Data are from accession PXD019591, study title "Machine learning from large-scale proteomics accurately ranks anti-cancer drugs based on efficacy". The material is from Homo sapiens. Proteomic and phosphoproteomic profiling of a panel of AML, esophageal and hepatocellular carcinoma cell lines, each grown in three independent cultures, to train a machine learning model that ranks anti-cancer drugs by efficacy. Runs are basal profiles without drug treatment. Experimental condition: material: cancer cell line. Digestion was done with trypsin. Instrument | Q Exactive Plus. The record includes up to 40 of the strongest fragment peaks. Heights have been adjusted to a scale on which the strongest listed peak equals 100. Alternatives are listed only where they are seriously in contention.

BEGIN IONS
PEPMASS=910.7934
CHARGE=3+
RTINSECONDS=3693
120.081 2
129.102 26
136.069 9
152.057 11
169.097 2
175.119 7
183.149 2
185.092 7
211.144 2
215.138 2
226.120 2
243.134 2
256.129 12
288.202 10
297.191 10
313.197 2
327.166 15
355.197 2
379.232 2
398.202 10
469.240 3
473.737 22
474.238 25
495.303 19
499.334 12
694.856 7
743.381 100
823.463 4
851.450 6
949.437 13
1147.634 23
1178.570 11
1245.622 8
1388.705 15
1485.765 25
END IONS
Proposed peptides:
  VGRLS(+79.97)PC(+57.02)VPAKPPLAEFEEGLLDR - highly likely, 90%
Precursor mass error: -1.0 ppm; Backbone bonds with an ion: 6 of 23; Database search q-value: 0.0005; Taxon: Homo sapiens; Neutral mass: 2729.358 Da; Order not shown by the fragments: V1-R3, L4-V8, P9-K11, P13-L14, A15-D23
Peak identities: 120.08 F immonium, 129.10 a2, 169.10 PA internal, 175.12 y1, 183.15 PL-CO internal, 211.14 PL internal, 297.19 PAK internal, 313.20 b3, 379.23 PPLA internal, 495.30 b5-H3PO4, 694.86 y12²⁺, 743.38 y13²⁺, 851.45 b8-H3PO4, 949.44 b8, 1147.63 b11-H3PO4, 1178.57 y10, 1245.62 b11, 1388.71 y12, 1485.77 y13